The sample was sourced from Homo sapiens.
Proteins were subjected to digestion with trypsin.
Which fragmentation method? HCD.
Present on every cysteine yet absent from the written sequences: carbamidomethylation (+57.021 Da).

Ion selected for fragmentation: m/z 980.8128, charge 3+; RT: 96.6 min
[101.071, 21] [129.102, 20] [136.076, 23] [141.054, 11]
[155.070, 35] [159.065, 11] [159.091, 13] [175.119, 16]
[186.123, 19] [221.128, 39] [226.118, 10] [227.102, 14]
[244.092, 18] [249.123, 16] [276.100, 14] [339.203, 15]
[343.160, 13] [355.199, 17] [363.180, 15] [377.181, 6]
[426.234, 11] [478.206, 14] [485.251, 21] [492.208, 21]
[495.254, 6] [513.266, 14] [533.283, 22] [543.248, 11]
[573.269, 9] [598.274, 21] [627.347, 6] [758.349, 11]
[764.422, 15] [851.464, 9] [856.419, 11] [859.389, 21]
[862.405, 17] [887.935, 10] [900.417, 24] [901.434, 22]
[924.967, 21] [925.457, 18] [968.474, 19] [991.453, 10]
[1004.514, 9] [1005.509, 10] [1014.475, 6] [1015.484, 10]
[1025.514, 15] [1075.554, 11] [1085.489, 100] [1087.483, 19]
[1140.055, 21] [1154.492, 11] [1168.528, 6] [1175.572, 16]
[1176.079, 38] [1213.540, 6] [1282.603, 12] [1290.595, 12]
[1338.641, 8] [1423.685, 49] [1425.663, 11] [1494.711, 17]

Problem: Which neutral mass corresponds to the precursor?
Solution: A neutral mass of 2939.417 Da follows from (m/z − 1.00728) × 3.

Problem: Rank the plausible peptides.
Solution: {"TFQDVATEISPEKAPLQPETSADFYR": "high"}

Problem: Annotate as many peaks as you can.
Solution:
- immonium Q, 101.07
- immonium Y, 136.08
- y_1, 175.12
- a_2, 221.13
- int. QP, 226.12
- int. PE, 227.10
- int. QD, 244.09
- b_2, 249.12
- int. PLQ, 339.20
- int. QDV, 343.16
- int. PEK, 355.20
- b_3, 377.18
- int. PEKA, 426.23
- y_3, 485.25
- b_4, 492.21
- y_9++, 543.25
- b_5-H2O, 573.27
- y_10-H2O++, 598.27
- y_6, 758.35
- y_7, 859.39
- y_16++, 924.97
- y_17++, 968.47
- y_9, 1085.49
- y_20++, 1140.06
- y_21++, 1175.57
- y_21++ isotope, 1176.08
- y_10, 1213.54
- y_12, 1423.69
- y_13, 1494.71